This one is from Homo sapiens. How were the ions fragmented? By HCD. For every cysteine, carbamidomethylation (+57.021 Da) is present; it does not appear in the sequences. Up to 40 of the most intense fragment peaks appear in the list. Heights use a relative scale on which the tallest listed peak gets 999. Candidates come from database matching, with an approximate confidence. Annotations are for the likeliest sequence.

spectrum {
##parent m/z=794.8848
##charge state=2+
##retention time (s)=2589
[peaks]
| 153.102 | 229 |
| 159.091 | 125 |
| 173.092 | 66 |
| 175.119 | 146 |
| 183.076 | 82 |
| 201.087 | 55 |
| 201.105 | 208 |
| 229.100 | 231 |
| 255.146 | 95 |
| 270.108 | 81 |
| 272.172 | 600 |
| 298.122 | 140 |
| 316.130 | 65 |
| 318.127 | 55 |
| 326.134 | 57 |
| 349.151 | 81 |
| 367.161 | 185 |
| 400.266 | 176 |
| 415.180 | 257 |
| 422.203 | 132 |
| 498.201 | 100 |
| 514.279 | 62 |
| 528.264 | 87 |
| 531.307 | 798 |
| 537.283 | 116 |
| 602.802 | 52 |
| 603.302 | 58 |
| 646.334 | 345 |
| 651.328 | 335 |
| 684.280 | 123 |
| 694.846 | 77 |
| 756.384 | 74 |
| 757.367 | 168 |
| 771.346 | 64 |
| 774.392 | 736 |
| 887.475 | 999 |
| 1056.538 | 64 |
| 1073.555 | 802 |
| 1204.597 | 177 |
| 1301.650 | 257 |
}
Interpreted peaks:
175.119,y1
272.172,y2
400.266,y3
531.307,y4
646.334,y5
774.392,y6
887.475,y7
1073.555,y8
537.283,y8++
1204.597,y9
602.802,y9++
1301.650,y10
651.328,y10++
694.846,y11++
201.087,b2
255.146,y2-NH3
514.279,y4-NH3
756.384,y6-H2O
757.367,y6-NH3
1056.538,y8-NH3
183.076,b2-H2O
270.108,b3-H2O
367.161,b4-H2O
498.201,b5-H2O
684.280,b6-H2O
173.092,a2
201.105,internal PM-CO
229.100,internal PM
298.122,internal SPM-H2O
316.130,internal SPM
318.127,internal MW
415.180,internal PMW
528.264,internal PMWL
771.346,internal PMWLQD
159.091,immonium W
603.302,y9++ iso1
Possible sequences: {"EASPMWLQDMKPR": "very strong"}
Modified residues: none
Chemical formula: C69H109N19O20S2
Theoretical neutral mass: 1587.7538 Da
Explained intensity: 94%
Precursor neutral mass: 1587.755 Da
Order not shown by the fragments: E1-A2